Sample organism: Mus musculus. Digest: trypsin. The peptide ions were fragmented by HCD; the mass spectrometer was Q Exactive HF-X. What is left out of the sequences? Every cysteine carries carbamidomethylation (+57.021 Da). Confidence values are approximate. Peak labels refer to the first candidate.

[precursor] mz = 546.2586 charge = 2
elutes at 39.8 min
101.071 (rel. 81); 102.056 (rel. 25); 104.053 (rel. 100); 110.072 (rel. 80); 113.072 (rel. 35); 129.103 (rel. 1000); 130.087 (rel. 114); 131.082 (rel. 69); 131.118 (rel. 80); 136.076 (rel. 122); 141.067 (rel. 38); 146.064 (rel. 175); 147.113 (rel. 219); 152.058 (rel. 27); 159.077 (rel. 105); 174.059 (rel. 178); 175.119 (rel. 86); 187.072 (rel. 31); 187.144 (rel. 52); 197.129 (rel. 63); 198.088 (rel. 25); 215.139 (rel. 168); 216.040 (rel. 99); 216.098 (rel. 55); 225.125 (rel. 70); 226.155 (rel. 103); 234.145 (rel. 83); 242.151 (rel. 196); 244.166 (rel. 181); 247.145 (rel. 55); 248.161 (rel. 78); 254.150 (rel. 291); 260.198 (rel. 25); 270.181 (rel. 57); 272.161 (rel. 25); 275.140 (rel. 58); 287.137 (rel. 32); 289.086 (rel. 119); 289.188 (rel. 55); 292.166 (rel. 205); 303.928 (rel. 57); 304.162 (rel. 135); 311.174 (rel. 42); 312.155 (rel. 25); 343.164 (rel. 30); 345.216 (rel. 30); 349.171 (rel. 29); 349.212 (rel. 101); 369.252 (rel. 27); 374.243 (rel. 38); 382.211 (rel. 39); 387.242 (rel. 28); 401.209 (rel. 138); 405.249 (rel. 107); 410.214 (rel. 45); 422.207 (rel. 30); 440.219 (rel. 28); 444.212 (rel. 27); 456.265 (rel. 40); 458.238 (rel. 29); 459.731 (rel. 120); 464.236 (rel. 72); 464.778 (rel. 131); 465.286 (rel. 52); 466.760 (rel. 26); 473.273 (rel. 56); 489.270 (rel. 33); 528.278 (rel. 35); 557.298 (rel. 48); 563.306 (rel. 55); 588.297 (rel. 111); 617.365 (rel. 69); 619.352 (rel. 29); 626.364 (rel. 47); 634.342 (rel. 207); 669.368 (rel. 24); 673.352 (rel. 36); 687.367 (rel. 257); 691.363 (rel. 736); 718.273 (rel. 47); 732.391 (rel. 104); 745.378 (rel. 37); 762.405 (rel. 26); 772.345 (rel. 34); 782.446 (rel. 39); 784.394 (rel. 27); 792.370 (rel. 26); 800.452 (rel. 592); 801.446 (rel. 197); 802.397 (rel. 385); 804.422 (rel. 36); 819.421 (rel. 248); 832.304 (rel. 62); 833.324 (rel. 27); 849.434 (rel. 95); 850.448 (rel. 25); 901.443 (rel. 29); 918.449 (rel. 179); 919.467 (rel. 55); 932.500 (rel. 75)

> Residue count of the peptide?
Number of residues: 9.

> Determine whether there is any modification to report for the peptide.
Yes: acetylation on the N-terminus.

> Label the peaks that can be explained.
immonium M 104.053; y1-H2O 129.103; y1-NH3 130.087; a1 146.064; y1 147.113; b1 174.059; y2 260.198; b2 289.086; y3 374.243; y8++ 459.731; y4 489.270; y5 617.365; b6 718.273; y6 732.391; y8 918.449

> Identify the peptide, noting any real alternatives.
[Acetyl]-MDADKDNIK
Match probability: 99%
Likely also present: GTIQGGLDTTK, charge 2, m/z 545.79; its peaks: b2 159.077; y2 248.161; b3 272.161; y3 349.212; y4 464.236; y6 634.342; y7 691.363; y8 819.421